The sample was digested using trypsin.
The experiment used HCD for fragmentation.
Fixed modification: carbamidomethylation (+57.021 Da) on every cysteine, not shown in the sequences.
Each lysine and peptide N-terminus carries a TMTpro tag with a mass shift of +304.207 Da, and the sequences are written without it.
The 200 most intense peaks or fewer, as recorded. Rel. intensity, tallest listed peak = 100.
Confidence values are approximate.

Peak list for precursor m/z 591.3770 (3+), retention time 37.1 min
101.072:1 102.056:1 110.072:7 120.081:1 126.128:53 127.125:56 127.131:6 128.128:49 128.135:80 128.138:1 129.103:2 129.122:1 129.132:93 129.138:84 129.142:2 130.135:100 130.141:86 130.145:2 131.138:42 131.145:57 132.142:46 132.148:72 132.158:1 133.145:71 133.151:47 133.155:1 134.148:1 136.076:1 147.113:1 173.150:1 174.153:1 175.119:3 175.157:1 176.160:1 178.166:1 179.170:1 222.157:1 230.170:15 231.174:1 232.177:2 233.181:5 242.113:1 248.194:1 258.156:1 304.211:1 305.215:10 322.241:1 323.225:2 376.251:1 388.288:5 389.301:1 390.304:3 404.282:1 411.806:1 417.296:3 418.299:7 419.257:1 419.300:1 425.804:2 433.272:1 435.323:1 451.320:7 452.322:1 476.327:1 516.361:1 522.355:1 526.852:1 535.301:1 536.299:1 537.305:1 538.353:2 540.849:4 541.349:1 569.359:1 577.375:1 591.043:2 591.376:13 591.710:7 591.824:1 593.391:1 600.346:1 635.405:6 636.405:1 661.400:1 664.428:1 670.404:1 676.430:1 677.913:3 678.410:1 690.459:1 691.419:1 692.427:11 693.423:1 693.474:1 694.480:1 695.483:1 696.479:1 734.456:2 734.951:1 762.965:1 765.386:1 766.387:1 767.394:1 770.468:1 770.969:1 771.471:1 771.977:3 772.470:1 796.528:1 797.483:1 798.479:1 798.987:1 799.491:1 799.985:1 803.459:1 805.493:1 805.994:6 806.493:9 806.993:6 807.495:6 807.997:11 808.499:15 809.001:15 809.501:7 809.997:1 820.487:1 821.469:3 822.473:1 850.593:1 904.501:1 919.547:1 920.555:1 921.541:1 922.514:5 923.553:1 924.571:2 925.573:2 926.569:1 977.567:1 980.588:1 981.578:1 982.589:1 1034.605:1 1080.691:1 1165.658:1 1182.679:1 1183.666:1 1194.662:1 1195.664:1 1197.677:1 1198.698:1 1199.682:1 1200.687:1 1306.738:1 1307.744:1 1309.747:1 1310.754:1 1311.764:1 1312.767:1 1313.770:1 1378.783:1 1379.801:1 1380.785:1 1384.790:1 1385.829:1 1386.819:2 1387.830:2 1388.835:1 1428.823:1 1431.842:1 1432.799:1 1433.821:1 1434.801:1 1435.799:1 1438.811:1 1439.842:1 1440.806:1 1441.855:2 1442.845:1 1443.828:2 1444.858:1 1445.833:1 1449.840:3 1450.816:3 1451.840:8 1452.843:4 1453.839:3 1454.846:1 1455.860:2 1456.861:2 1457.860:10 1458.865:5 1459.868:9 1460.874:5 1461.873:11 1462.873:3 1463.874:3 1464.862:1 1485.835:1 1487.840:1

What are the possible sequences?
LKTEGPSK
Reliability: very strong

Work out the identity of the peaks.
- reporter ion, 130.135
- reporter ion, 129.132
- reporter ion, 130.141
- reporter ion, 129.138
- reporter ion, 128.135
- reporter ion, 132.148
- reporter ion, 133.145
- reporter ion, 131.145
- reporter ion, 127.125
- reporter ion, 126.128
- reporter ion, 128.128
- reporter ion, 133.151
- reporter ion, 132.142
- reporter ion, 131.138
- prec+++, 591.376
- y4+, 692.427
- tag ion, 305.215
- b1+, 418.299
- prec+++ 13C, 591.710
- y1+, 451.320
- y3+, 635.405
- reporter ion, 127.131
- y6+, 922.514
- b4++, 540.849
- a1+, 390.304
- y7++, 677.913
- y5+, 821.469
- reporter ion, 130.145
- reporter ion, 129.142
- b2++, 425.804
- y2+, 538.353
- b3++, 476.327
- b5++, 569.359
- reporter ion, 128.138
- b4+, 1080.691
- reporter ion, 133.155
- y5-H2O+, 803.459
- b4++ 13C, 541.349
- reporter ion, 134.148
- y1+ 13C, 452.322
- y7++ 13C, 678.410
- y5+ 13C, 822.473
- imm. E, 102.056
- y3+ 13C, 636.405
- b7++, 661.400
- y6-H2O+, 904.501
- b1+ 13C, 419.300
- b2+, 850.593
- int GPS, 242.113